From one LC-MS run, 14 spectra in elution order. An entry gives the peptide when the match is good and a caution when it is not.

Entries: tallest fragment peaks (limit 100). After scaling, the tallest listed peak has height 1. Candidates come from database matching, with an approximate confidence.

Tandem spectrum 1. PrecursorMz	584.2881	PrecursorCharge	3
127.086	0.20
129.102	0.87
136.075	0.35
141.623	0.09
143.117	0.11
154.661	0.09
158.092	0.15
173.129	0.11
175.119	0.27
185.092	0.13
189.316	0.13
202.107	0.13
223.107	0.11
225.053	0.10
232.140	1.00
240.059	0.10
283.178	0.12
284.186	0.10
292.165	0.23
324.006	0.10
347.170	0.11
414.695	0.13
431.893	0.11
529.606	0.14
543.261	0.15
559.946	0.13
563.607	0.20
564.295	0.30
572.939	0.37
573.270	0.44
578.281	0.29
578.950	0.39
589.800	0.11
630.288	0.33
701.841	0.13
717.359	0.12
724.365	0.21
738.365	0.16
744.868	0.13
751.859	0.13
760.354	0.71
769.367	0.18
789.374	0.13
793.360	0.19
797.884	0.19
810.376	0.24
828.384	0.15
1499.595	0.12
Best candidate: [+57.0215]-RTEEGPTLSYGRDGR
Reliability: 50%
Other candidates: RTE[+57.0215]EGPTLSYGRDGR [10%]; RTEE[+57.0215]GPTLSYGRDGR [10%]
The doubt is over which residue is modified.
Measured neutral mass: 1749.842 Da
Fragment annotation (first sequence):
175.119,y1
232.140,y2
347.170,y3
810.376,y7
589.800,y11^2
769.367,y14^2
158.092,b2^2
573.270,b4
630.288,b5
828.384,b7
414.695,b7^2
760.354,b13^2
543.261,y5-NH3
793.360,y7-NH3
751.859,b13-NH3^2
578.281,parent-H2O^3
136.075,imm(Y)

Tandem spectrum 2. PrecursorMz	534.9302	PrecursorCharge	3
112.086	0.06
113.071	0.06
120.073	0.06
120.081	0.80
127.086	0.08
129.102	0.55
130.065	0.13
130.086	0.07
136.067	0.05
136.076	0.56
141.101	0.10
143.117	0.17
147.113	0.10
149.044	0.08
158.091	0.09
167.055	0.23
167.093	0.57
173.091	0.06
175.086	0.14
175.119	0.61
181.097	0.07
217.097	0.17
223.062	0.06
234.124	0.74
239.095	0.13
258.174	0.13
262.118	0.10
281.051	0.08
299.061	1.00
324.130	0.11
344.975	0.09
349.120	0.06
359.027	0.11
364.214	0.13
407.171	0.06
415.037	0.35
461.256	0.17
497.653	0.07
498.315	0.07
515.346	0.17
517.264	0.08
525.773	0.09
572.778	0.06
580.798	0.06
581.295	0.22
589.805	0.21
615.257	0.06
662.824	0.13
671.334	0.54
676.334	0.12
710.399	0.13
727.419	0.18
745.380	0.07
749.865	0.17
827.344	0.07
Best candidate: NFYQEH[+57.0215]PDLARR
Reliability: 75%
Measured neutral mass: 1601.769 Da
Fragment annotation:
175.119,y1
515.346,y4
258.174,y4^2
727.419,y6
364.214,y6^2
461.256,y7^2
525.773,y8^2
589.805,y9^2
671.334,y10^2
262.118,b2
158.091,y1-NH3
498.315,y4-NH3
710.399,y6-NH3
517.264,y8-NH3^2
580.798,y9-H2O^2
581.295,y9-NH3^2
662.824,y10-NH3^2
407.171,b3-H2O
234.124,a2
324.130,int EH[+57.0215]
112.086,imm(R-NH3)
120.081,imm(F)
136.076,imm(Y)

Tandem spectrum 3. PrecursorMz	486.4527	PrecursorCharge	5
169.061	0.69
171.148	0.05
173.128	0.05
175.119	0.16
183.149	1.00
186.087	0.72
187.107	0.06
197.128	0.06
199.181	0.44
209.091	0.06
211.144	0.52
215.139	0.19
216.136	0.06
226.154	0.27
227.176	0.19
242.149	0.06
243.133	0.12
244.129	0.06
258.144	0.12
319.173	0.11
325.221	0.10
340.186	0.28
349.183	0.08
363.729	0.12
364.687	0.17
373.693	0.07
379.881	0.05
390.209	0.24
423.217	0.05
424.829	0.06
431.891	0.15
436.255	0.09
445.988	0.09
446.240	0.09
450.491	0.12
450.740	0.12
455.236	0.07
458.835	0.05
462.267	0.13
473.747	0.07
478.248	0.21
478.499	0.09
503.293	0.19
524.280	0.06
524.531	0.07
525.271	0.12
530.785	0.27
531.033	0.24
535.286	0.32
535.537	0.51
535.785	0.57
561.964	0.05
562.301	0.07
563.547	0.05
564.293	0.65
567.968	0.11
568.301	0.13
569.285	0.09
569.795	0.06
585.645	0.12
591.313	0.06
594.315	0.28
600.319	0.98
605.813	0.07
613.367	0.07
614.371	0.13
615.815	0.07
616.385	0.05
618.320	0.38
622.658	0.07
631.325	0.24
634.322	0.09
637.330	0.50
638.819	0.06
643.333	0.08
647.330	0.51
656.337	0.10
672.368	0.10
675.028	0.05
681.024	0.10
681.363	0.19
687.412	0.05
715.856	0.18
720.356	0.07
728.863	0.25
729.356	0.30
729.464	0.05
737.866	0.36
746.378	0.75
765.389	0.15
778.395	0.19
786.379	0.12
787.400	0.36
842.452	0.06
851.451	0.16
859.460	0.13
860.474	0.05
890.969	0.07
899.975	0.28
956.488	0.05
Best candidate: GQPLEPKVYTM[+57.0215]GPPREELSSR
Reliability: 30%
Other candidates: GQPLEPK[+57.0215]VYTMGPPREELSSR [25%]; GQPLE[+57.0215]PKVYTMGPPREELSSR [15%]
The doubt is over which residue is modified.
Measured neutral mass: 2427.227 Da
Fragment annotation (first sequence):
175.119,y1
349.183,y3
462.267,y4
591.313,y5
720.356,y6
535.785,y9^2
564.293,y10^2
186.087,b2
525.271,b5
656.337,b17^3
956.488,y8-NH3
478.248,y8-H2O^2
169.061,b2-NH3

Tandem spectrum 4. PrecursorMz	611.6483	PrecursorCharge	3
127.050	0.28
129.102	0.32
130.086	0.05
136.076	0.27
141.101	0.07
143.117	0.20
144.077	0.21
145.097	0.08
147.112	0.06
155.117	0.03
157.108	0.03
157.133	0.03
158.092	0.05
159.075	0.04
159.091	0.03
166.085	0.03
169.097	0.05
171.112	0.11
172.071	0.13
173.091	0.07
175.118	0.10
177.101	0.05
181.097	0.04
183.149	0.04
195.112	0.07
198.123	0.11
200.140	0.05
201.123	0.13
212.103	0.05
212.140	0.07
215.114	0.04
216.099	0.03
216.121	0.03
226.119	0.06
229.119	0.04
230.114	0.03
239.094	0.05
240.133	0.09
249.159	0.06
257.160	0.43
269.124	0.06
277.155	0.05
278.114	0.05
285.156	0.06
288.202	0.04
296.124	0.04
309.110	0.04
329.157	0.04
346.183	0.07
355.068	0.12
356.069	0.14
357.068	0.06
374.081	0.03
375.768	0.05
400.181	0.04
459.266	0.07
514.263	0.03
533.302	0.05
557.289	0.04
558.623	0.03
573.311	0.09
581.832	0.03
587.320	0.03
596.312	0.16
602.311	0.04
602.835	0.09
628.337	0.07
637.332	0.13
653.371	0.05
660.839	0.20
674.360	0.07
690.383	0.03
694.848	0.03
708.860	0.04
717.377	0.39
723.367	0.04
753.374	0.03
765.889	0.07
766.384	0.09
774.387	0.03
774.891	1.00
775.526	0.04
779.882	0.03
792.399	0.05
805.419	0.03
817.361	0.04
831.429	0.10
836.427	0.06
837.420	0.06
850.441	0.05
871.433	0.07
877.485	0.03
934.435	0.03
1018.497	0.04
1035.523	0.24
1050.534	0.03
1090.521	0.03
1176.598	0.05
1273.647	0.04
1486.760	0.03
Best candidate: not identified
Measured neutral mass: 1831.923 Da

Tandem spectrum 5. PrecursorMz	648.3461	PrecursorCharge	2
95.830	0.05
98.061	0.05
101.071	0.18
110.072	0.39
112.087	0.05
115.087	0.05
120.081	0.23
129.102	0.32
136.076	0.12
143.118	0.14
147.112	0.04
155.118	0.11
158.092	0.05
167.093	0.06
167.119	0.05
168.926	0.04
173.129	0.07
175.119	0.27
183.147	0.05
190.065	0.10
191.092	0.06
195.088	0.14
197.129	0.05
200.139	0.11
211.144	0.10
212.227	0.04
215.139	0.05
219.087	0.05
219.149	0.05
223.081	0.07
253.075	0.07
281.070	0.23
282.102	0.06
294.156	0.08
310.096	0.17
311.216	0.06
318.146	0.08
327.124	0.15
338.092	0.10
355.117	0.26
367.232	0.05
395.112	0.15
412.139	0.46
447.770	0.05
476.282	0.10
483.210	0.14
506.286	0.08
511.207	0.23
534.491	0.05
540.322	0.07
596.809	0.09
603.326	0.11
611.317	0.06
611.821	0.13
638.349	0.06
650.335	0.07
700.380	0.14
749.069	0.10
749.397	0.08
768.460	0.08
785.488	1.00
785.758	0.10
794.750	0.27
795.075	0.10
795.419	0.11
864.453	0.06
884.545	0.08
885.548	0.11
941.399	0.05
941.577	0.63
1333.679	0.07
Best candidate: [+57.0215]-C[+57.0215]HGVPLVTISR
Reliability: 45%
Other candidates: C[+57.0215]H[+57.0215]GVPLVTISR [30%]
The doubt is over which residue is modified.
Measured neutral mass: 1294.678 Da
Fragment annotation (first sequence):
175.119,y1
476.282,y4
785.488,y7
884.545,y8
941.577,y9
355.117,b2
412.139,b3
511.207,b4
158.092,y1-NH3
768.460,y7-NH3
190.065,a1
327.124,a2
483.210,a4
167.093,int HG-CO
183.147,int PL-CO
195.088,int HG
197.129,int VP
211.144,int PL
215.139,int TI
294.156,int HGV
367.232,int GVPL
110.072,imm(H)
112.087,imm(R-NH3)

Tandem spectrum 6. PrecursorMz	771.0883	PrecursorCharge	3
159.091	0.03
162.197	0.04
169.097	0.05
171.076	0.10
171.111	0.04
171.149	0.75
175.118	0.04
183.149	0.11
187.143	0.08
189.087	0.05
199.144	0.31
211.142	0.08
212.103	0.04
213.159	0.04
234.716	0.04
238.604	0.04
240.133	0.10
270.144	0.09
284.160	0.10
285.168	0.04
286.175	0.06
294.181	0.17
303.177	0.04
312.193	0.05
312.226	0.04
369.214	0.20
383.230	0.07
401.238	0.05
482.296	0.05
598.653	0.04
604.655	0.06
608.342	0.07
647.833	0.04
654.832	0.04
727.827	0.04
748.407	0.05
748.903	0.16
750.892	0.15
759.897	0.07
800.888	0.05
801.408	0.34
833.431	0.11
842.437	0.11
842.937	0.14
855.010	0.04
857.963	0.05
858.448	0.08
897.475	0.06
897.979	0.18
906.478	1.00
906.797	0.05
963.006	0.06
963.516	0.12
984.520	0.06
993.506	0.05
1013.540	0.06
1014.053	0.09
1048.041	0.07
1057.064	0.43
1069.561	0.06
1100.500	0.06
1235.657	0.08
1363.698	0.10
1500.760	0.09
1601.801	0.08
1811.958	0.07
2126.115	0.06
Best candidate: VVSTLPITHQD[+57.0215]WLRGKEFK
Reliability: 45%
Other candidates: VVSTLPITHQDWLRGKE[+57.0215]FK [20%]; VVSTLPITHQDWLRGK[+57.0215]EFK [5%]
The doubt is over which residue is modified.
Measured neutral mass: 2310.243 Da
Fragment annotation (first sequence):
294.181,y2
608.342,y5
1235.657,y9
1363.698,y10
1500.760,y11
750.892,y11^2
1601.801,y12
801.408,y12^2
857.963,y13^2
1811.958,y14
906.478,y14^2
963.006,y15^2
1013.540,y16^2
1057.064,y17^2
199.144,b2
286.175,b3
897.475,y14-H2O^2
897.979,y14-NH3^2
1048.041,y17-H2O^2
369.214,b4-H2O
482.296,b5-H2O
171.149,a2
171.076,int ST-H2O
183.149,int LP-CO
189.087,int ST
211.142,int LP
312.193,int TLP
401.238,int VSTL
159.091,imm(W)
963.516,y15^2+i

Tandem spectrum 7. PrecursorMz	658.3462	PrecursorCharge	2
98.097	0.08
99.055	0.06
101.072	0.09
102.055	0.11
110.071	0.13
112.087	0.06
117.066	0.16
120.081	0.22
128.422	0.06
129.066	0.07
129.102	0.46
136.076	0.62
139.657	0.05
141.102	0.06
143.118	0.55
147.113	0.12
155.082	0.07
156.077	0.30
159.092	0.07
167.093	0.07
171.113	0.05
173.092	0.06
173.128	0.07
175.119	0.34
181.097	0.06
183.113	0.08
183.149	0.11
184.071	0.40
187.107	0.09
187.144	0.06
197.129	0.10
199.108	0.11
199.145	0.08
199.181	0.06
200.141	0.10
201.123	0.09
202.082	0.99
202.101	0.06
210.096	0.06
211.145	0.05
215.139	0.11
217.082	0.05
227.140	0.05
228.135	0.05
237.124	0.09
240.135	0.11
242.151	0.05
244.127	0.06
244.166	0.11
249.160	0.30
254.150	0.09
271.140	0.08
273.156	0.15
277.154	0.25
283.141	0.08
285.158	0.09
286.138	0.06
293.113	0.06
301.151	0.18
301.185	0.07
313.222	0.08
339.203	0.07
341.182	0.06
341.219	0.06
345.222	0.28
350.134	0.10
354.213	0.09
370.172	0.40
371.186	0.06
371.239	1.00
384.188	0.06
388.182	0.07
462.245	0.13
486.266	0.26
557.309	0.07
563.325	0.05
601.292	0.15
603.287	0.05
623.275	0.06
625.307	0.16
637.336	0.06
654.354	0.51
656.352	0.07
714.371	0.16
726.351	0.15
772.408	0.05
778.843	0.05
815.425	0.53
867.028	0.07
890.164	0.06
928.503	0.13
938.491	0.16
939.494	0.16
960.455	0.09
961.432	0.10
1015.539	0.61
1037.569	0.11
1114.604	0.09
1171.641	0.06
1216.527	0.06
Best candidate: [+57.0215]-SGVSITIDDPVR
Reliability: 85%
Precursor mass error: -0.1 ppm | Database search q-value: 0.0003 | Protein: Apoptotic chromatin condensation inducer in the nucleus (Acin1, Q9JIX8) | Measured neutral mass: 1314.678 Da
Fragment annotation:
175.119,y1
371.239,y3
486.266,y4
601.292,y5
714.371,y6
815.425,y7
928.503,y8
1015.539,y9
1114.604,y10
1171.641,y11
202.082,b2
301.151,b3
388.182,b4
354.213,y3-NH3
184.071,b2-H2O
283.141,b3-H2O
370.172,b4-H2O
117.066,a1
273.156,a3
244.127,int GVS
112.087,imm(R-NH3)

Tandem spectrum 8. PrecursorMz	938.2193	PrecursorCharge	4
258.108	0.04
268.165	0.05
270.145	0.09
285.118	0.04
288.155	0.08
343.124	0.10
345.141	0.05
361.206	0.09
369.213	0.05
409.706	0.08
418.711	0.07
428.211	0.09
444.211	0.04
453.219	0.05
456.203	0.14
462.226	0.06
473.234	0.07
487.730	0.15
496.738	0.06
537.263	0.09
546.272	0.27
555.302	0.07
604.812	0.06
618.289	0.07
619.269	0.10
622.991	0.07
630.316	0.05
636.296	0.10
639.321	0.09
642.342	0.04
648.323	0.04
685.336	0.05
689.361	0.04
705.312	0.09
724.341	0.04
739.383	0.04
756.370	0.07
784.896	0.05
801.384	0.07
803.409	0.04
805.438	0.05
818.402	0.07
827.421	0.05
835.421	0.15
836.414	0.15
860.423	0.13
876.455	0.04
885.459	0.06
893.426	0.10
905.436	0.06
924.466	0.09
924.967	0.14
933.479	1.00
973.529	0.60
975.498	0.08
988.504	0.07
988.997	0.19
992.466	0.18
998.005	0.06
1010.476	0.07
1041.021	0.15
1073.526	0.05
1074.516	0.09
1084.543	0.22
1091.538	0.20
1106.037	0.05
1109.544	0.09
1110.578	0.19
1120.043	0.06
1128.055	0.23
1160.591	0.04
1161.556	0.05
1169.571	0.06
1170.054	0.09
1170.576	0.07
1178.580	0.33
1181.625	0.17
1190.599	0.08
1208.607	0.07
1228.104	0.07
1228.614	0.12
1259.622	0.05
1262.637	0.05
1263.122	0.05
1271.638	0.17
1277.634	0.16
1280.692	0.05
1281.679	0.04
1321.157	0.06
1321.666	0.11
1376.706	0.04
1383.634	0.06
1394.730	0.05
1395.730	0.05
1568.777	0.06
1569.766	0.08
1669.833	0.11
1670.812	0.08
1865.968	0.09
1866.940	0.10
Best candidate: QSSGLYSLSSVVSVTSSSQPVTC[+71.0371]NVAHPATNTKVDK
Reliability: 75%
Measured neutral mass: 3748.848 Da
Fragment annotation:
361.206,y3
805.438,y7
973.529,y9
1110.578,y10
1181.625,y11
1280.692,y12
1568.777,y14
784.896,y14^2
835.421,y15^2
1865.968,y17
933.479,y17^2
1041.021,y19^2
1084.543,y20^2
1128.055,y21^2
1178.580,y22^2
1228.104,y23^2
1271.638,y24^2
1321.157,y25^2
473.234,b5
636.296,b6
836.414,b8
1010.476,b10
1109.544,b11
1208.607,b12
1394.730,b14
1669.833,b17
689.361,y13-NH3^2
924.466,y17-H2O^2
924.967,y17-NH3^2
988.504,y18-H2O^2
988.997,y18-NH3^2
1169.571,y22-H2O^2
1170.054,y22-NH3^2
1262.637,y24-H2O^2
1263.122,y24-NH3^2
285.118,b3-H2O
343.124,b4-NH3
456.203,b5-NH3
618.289,b6-H2O
619.269,b6-NH3
705.312,b7-H2O
818.402,b8-H2O
905.436,b9-H2O
992.466,b10-H2O
1091.538,b11-H2O
1190.599,b12-H2O
1277.634,b13-H2O
1376.706,b14-H2O
270.145,int PAT
288.155,int SLS
685.336,int PVTC[+71.0371]NV
1228.614,y23^2+i
1321.666,y25^2+i
1395.730,b14+i

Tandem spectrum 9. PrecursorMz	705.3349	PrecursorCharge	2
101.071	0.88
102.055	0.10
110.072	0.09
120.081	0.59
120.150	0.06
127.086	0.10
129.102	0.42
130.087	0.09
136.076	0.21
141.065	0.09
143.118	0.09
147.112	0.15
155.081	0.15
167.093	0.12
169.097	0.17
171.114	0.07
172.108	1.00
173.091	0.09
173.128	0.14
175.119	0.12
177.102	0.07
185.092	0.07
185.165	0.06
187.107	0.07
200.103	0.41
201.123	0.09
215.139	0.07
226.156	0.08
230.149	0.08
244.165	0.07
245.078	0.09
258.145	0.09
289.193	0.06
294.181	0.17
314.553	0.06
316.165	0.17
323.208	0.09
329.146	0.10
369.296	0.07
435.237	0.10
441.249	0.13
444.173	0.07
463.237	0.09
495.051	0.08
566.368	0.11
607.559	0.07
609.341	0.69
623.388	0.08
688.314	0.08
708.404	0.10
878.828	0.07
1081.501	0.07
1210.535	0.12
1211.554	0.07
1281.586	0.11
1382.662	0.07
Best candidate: [+57.0215]-AAEDEEVPAFFK
Reliability: 85%
Precursor mass error: +3.0 ppm | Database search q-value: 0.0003 | Protein: Dihydropyrimidinase-related protein 2 (Dpysl2, A0AAQ4VMY7) | Measured neutral mass: 1408.655 Da
Fragment annotation:
147.112,y1
294.181,y2
441.249,y3
609.341,y5
708.404,y6
1281.586,y11
200.103,b2
329.146,b3
444.173,b4
129.102,y1-H2O
130.087,y1-NH3
101.071,a1
172.108,a2
169.097,int PA
245.078,int ED
316.165,int PAF
463.237,int PAFF
102.055,imm(E)
120.081,imm(F)

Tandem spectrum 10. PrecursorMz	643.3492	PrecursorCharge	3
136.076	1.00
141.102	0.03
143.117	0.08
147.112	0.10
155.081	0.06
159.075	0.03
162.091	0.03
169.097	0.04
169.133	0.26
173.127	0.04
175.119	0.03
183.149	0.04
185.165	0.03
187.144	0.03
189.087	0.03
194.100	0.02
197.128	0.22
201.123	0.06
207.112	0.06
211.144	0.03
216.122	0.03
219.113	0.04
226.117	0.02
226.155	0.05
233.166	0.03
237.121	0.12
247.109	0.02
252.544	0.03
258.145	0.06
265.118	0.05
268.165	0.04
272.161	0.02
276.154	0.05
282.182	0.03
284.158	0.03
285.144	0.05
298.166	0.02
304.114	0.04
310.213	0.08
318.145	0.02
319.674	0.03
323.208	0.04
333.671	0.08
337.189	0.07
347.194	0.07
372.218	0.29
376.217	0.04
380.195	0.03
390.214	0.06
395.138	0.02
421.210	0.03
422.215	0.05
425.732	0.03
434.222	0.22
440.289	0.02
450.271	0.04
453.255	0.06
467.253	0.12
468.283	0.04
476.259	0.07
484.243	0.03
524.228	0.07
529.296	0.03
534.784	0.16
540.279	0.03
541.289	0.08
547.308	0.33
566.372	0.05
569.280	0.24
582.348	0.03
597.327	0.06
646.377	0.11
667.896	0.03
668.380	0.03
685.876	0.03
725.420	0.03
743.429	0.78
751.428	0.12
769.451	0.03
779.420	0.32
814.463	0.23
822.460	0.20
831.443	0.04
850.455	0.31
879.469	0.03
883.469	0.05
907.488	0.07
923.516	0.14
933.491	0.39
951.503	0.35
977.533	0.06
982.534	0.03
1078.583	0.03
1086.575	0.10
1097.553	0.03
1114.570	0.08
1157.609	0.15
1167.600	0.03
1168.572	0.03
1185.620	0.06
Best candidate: no peptide assigned
Measured neutral mass: 1927.026 Da

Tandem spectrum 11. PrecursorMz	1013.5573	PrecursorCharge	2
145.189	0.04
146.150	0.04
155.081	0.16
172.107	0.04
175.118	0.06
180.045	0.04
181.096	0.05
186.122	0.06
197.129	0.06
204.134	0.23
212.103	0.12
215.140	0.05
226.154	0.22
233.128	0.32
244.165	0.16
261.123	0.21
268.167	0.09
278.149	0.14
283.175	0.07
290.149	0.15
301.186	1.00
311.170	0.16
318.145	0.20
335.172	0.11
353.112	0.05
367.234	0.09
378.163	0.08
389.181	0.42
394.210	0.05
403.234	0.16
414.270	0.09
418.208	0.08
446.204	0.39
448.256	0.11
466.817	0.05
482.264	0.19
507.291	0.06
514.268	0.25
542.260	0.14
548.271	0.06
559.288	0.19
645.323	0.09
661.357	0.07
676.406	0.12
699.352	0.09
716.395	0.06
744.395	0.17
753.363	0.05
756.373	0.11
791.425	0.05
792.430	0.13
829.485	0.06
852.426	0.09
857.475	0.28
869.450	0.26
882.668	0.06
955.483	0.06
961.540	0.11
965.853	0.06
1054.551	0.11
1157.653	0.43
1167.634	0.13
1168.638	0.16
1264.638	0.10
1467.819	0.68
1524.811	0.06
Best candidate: unassigned
Measured neutral mass: 2025.100 Da

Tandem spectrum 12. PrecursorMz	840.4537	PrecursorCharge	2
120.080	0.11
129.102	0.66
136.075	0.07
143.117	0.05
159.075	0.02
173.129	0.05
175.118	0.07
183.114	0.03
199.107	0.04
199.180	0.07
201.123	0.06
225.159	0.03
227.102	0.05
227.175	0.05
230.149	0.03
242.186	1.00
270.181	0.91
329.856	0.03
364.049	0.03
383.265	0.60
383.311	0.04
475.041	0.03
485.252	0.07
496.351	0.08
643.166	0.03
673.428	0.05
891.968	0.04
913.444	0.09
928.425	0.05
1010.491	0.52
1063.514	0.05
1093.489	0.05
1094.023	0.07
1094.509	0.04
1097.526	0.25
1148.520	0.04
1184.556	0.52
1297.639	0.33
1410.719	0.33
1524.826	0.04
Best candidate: [+57.0215]-VLLLSSPGLEEFYR
Reliability: 70%
Measured neutral mass: 1678.893 Da
Fragment annotation:
175.118,y1
485.252,y3
913.444,y7
1010.491,y8
1097.526,y9
1184.556,y10
1297.639,y11
1410.719,y12
270.181,b2
383.265,b3
496.351,b4
129.102,a1
242.186,a2
173.129,int LS-CO
183.114,int LS-H2O
199.180,int LL-CO
201.123,int LS
227.175,int LL
120.080,imm(F)
136.075,imm(Y)

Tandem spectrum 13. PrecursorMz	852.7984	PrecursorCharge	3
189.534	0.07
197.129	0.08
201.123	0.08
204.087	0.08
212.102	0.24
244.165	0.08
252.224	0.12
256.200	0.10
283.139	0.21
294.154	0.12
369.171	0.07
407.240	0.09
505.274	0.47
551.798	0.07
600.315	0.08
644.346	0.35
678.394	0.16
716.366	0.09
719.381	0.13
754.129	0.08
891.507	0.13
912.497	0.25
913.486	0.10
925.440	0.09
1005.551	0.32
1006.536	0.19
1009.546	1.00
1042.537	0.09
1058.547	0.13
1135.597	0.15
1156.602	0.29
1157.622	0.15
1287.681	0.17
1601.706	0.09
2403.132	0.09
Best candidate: VH[+57.0215]LTGINVNPNALFPPVEFPAPR
Reliability: 40%
Other candidates: [+57.0215]-VHLTGINVNPNALFPPVEFPAPR [35%]
The doubt is over which residue is modified.
Measured neutral mass: 2555.373 Da
Fragment annotation (first sequence):
716.366,y6
912.497,y8
1009.546,y9
505.274,y9^2
1156.602,y10
294.154,b2
407.240,b3
678.394,b6
891.507,b8
1005.551,b9
551.798,b10^2
1287.681,b12
644.346,b12^2
719.381,y13-NH3^2
600.315,b11-NH3^2
197.129,int PV
212.102,int NP
283.139,int PNA

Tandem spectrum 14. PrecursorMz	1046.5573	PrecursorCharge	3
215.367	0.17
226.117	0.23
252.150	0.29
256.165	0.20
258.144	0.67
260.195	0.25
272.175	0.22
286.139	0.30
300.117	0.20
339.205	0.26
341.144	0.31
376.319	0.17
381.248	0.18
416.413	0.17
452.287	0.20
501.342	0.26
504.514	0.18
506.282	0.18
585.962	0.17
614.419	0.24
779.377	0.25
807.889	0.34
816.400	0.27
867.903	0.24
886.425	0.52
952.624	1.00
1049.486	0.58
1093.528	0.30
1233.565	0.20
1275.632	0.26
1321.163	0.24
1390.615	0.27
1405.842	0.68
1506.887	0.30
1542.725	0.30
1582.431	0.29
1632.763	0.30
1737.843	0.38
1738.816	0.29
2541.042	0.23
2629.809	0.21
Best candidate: D[+57.0215]LDELSRYPEDKITPENLPQILLQLK
Reliability: 20%
Other candidates: [+57.0215]-DLDELSRYPEDKITPENLPQILLQLK [15%]
The doubt is over which residue is modified.
Measured neutral mass: 3136.650 Da
Fragment annotation (first sequence):
260.195,y2
501.342,y4
614.419,y5
952.624,y8
1405.842,y12
1506.887,y13
286.139,b2
886.425,b7
1049.486,b8
1390.615,b11
816.400,b13^2
1093.528,b18^2
807.889,b13-NH3^2
258.144,a2
226.117,int PQ
339.205,int LPQ
341.144,int PEN
452.287,int LPQI

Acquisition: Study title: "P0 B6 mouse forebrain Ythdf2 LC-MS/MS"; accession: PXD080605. The sample was sourced from Mus musculus. Experimental condition: strain: C57BL/6; material: forebrain; time: postnatal day 0; genotype: Mettl14 conditional knockout (Nestin-Cre); treatment: Ythdf2 antibody pull-down; extract: co-immunoprecipitation, in-gel digest. The peptides result from digestion with trypsin. Which instrument and fragmentation? Q Exactive Plus and HCD.